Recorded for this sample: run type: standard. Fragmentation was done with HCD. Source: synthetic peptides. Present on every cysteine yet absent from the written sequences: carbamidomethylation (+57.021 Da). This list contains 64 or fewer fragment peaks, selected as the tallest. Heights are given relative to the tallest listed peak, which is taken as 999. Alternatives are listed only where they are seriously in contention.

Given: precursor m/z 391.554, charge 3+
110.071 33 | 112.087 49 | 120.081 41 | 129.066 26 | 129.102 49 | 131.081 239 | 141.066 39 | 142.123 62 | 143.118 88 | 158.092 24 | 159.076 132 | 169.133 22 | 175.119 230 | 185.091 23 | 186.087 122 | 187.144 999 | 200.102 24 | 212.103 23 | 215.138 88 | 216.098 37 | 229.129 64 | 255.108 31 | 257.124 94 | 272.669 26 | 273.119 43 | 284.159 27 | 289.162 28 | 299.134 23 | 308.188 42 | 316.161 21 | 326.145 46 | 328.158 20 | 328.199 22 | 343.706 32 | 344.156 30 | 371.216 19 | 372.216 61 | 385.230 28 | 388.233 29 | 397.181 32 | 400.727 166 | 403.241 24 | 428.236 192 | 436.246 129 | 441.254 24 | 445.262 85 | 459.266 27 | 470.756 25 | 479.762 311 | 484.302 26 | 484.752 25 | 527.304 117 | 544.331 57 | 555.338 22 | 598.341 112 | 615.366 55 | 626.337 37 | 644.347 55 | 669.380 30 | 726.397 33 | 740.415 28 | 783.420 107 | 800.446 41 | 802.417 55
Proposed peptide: TLSAGGAAVGGRR, 0.99
PTMs: none
Formula: C47H85N19O16
Monoisotopic mass: 1171.6422 Da
Intensity explained: 79%
Observed mass: 1171.640 Da
Residues whose order the peaks leave open: T1-L2, G10-R12
Fragment matches: 175.119: y1 +R; 445.262: y4 +GGR; 544.331: y5 +V; 272.669: y5²⁺; 615.366: y6 +A; 308.188: y6²⁺; 343.706: y7²⁺ +A; 372.216: y8²⁺ +G; 800.446: y9 +G; 400.727: y9²⁺; 436.246: y10²⁺ +A; 479.762: y11²⁺ +S; 215.138: b2 +TL; 158.092: y1-NH3; 371.216: y3-NH3; 428.236: y4-NH3; 527.304: y5-NH3; 598.341: y6-NH3; 669.380: y7-NH3; 726.397: y8-NH3; 783.420: y9-NH3; 470.756: y11-H2O²⁺; 284.159: b3-H2O; 187.144: a2; 129.066: int. AG; 131.081: int. SA-CO; 141.066: int. SA-H2O; 159.076: int. SA; 186.087: int. AGG; 200.102: int. GAA; 216.098: int. SAG; 257.124: int. AGGA; 273.119: int. SAGG; 112.087: imm R-NH3